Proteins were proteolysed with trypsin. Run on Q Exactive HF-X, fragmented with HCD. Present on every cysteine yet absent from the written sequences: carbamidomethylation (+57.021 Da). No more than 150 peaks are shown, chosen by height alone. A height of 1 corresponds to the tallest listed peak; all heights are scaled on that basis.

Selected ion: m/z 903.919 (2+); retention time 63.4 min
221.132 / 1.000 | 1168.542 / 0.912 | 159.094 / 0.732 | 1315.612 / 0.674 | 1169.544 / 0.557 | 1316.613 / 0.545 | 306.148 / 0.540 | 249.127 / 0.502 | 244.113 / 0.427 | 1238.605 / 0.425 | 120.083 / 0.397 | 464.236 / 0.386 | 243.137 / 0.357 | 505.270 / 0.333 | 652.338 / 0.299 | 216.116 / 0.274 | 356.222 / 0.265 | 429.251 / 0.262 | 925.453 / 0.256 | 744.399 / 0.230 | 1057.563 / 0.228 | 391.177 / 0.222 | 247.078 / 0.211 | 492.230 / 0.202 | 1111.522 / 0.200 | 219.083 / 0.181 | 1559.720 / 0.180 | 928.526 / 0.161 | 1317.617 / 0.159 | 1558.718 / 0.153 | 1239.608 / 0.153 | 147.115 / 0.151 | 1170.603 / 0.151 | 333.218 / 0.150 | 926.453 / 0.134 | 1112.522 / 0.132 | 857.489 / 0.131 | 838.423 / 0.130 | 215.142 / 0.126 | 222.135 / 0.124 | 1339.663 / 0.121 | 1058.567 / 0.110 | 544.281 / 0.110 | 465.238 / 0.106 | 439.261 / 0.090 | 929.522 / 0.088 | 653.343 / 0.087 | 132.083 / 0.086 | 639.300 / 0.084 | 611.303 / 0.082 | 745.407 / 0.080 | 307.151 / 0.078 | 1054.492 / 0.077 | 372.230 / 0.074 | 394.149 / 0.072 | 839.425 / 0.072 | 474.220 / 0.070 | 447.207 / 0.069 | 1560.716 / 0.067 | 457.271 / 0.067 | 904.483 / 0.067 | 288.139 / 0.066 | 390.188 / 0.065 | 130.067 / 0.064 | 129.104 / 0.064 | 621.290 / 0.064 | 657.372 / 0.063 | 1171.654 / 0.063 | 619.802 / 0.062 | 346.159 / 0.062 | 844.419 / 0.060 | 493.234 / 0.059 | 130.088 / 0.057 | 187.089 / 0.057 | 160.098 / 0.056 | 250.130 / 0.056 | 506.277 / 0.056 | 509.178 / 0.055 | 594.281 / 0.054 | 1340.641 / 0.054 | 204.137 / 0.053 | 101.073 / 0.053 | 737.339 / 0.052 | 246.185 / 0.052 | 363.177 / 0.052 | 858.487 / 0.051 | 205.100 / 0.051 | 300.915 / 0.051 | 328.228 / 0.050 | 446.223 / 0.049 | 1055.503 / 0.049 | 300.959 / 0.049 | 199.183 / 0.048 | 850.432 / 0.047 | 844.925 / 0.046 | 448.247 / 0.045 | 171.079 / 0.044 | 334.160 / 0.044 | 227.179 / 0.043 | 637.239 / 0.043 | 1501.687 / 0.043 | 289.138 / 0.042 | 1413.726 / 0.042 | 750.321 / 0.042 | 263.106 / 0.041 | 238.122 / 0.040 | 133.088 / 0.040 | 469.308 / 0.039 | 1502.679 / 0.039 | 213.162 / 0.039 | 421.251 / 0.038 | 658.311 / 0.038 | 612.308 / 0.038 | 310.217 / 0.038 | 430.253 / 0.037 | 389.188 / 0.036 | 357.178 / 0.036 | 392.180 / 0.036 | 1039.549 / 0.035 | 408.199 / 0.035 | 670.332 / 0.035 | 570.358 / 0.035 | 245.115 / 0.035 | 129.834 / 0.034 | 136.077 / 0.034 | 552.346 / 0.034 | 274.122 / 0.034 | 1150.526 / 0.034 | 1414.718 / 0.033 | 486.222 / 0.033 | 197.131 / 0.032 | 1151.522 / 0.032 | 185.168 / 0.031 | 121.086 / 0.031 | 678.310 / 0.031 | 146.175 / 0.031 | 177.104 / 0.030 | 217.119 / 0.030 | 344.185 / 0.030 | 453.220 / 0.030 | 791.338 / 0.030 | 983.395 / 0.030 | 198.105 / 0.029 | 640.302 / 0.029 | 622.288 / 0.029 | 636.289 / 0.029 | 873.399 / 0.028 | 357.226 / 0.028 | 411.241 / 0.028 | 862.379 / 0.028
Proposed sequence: TFGWFGGESWFGDSVK
Confidence: firm
Modifications: none
Theoretical neutral mass: 1805.8049 Da
Intensity explained: 63%
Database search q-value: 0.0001
Residues the ladder does not order: T1-F2
Marked peaks:
147.115	y1+ +K
246.185	y2+ +V
333.218	y3+ +S
448.247	y4+ +D
505.270	y5+ +G
652.338	y6+ +F
838.423	y7+ +W
925.453	y8+ +S
1054.492	y9+ +E
1111.522	y10+ +G
1168.542	y11+ +G
1315.612	y12+ +F
658.311	y12++
1501.687	y13+ +W
1558.718	y14+ +G
249.127	b2+ +TF
306.148	b3+ +G
492.230	b4+ +W
639.300	b5+ +F
129.104	y1-H2O+
130.088	y1-NH3+
1150.526	y11-H2O+
288.139	b3-H2O+
474.220	b4-H2O+
621.290	b5-H2O+
678.310	b6-H2O+
221.132	a2+
464.236	a4+
611.303	a5+
177.104	int(FG-CO)
205.100	int(FG)
216.116	int(GW-CO)
244.113	int(GW)
274.122	int(SW)
334.160	int(WF)
120.083	imm F
159.094	imm W
121.086	imm F isotope
160.098	imm W isotope
217.119	int(GW-CO) isotope
222.135	a2+ isotope
245.115	int(GW) isotope
250.130	b2+ isotope
307.151	b3+ isotope
465.238	a4+ isotope
493.234	b4+ isotope
506.277	y5+ isotope
612.308	a5+ isotope
622.288	b5-H2O+ isotope
640.302	b5+ isotope
653.343	y6+ isotope
839.425	y7+ isotope
926.453	y8+ isotope
1055.503	y9+ isotope
1112.522	y10+ isotope
1151.522	y11-H2O+ isotope
1169.544	y11+ isotope
1316.613	y12+ isotope
1317.617	y12+ 2nd isotope
1502.679	y13+ isotope
1559.720	y14+ isotope
1560.716	y14+ 2nd isotope